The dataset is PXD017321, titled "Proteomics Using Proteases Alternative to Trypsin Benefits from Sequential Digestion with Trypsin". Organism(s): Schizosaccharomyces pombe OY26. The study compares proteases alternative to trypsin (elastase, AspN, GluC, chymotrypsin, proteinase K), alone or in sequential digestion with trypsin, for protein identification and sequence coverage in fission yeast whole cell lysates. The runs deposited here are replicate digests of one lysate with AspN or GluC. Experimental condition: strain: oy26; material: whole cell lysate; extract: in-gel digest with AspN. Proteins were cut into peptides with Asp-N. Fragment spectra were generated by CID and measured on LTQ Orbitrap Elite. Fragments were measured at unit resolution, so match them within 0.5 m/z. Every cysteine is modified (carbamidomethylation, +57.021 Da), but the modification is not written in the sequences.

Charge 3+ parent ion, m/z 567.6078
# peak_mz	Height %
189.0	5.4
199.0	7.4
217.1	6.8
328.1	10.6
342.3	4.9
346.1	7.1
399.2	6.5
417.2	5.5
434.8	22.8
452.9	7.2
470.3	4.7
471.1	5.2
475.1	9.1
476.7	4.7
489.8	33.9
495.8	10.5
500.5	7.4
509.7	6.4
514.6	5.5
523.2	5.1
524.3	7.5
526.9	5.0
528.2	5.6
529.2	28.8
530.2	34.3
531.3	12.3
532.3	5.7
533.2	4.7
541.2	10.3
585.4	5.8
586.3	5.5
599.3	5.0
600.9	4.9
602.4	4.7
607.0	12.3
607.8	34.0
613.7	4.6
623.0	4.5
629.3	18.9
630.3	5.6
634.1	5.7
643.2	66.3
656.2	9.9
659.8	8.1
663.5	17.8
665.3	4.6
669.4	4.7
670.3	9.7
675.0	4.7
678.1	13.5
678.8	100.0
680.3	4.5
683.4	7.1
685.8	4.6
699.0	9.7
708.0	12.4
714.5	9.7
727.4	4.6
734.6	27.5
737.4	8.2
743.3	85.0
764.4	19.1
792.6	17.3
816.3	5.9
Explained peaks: 342.3 y_2 | 530.2 y_4 | 629.3 y_5 | 607.8 y_10^2 | 643.2 y_11^2 | 678.8 y_12^2 | 743.3 y_13^2 | 495.8 y_13^3 | 217.1 b_2 | 346.1 b_3 | 417.2 b_4 | 816.3 b_8 | 680.3 b_13^2 | 328.1 b_3-H2O | 541.2 b_6-H2O | 764.4 b_14-H2O^2 | 189.0 a_2 | 531.3 y_4 13C | 630.3 y_5 13C
ID: DTEAAAKEQKVGMWH (firm)
PTMs: none
Elemental formula: C73H113N21O24S
Precursor error: +1.6 ppm
Intensity explained: 52%
Cleavages seen: 8 of 14
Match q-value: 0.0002
Protein: Staphylococcal nuclease domain-containing protein 1 (snd1, Q9Y7U7)
Observed mass: 1699.802 Da